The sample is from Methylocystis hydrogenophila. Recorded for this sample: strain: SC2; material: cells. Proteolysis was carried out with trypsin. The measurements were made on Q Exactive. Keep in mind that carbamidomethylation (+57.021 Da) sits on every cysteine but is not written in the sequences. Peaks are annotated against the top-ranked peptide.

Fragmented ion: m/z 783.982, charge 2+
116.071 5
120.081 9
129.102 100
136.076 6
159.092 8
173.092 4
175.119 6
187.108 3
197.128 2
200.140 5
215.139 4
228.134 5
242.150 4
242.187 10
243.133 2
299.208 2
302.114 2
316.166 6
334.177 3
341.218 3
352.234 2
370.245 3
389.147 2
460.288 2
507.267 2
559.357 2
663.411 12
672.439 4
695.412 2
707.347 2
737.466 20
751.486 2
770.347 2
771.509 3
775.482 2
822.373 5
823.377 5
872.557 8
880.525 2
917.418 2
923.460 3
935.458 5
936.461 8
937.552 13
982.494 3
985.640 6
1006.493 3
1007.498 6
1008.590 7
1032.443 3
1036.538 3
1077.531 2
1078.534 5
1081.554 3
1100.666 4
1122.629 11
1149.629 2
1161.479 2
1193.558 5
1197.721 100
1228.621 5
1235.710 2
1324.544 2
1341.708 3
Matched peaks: 175.12 (y1+ +R), 460.29 (y4+ +ATI), 559.36 (y5+ +V), 672.44 (y6+ +I), 771.51 (y7+ +V), 872.56 (y8+ +T), 985.64 (y9+ +I), 1100.67 (y10+ +D), 1197.72 (y11+ +P), 663.41 (y12++ +K), 242.15 (b3+ +AGL), 370.25 (b4+ +K), 695.41 (b7+ +PDI), 352.23 (b4-H2O+), 299.21 (internal GLK)
Candidate: AGLKPDITVIVATIR (near certain, 99%)
Molecular formula: C71H127N19O20 | Calculated monoisotopic mass: 1565.9505 Da | Bond coverage: 10 of 14 | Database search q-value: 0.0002 | Order taken from the database: A1-L3, A12-I14
Likely also present: NILFVNLEGWHAR, 2+, precursor 784.92. Ions: 228.13 (b2+), 341.22 (b3+), 1081.55 (y9+), 1228.62 (y10+), 1341.71 (y11+)